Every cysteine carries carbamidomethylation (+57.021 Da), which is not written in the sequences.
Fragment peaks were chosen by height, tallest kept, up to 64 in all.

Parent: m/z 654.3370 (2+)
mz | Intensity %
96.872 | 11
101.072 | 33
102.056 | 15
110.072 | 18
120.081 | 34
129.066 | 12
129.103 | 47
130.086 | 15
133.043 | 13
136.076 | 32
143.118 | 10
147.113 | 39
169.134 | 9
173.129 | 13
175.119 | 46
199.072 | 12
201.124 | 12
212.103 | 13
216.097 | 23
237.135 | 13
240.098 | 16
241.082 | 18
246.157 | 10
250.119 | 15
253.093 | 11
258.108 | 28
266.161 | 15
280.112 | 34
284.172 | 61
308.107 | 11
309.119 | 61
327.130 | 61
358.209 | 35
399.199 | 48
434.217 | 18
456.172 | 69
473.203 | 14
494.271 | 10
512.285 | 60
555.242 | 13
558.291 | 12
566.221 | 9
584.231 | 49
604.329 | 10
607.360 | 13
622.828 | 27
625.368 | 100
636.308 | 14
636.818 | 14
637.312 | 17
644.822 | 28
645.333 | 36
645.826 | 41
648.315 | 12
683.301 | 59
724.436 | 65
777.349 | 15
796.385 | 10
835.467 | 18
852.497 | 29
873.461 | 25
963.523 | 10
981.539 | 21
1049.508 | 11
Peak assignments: 101.072 [imm Q] | 102.056 [imm E] | 110.072 [imm H] | 129.103 [y1-H2O] | 130.086 [y1-NH3] | 147.113 [y1] | 199.072 [b2] | 216.097 [internal SQ] | 240.098 [internal QE-H2O] | 253.093 [internal DH] | 258.108 [internal QE] | 266.161 [y2-H2O] | 284.172 [y2] | 309.119 [b3-H2O] | 327.130 [b3] | 399.199 [y3] | 456.172 [b4] | 473.203 [internal SQEQ] | 494.271 [y4-H2O] | 512.285 [y4] | 566.221 [b5-H2O] | 584.231 [b5] | 607.360 [y5-H2O] | 625.368 [y5] | 645.333 [prec-H2O(2+)] | 645.826 [prec-NH3(2+)] | 683.301 [b6] | 724.436 [y6] | 796.385 [b7] | 835.467 [y7-NH3] | 852.497 [y7] | 963.523 [y8-H2O] | 981.539 [y8]
Potential peptides:
  (pyro)-QSQEQVIIDHK - near certain
PTMs: cyclisation to pyroglutamate on the N-terminus | Formula: C56H90N16O20 | Monoisotopic mass: 1306.6517 Da | Intensity explained: 67% | Observed mass: 1306.659 Da | Residues the ladder does not order: Q1-S2

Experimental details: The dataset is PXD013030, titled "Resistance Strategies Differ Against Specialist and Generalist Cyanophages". Conditions of this sample: organism: Synechococcus; treatment: cyanophage infection. Cleavage enzyme: trypsin. Peptides were fragmented with HCD and the spectra were recorded on Q Exactive.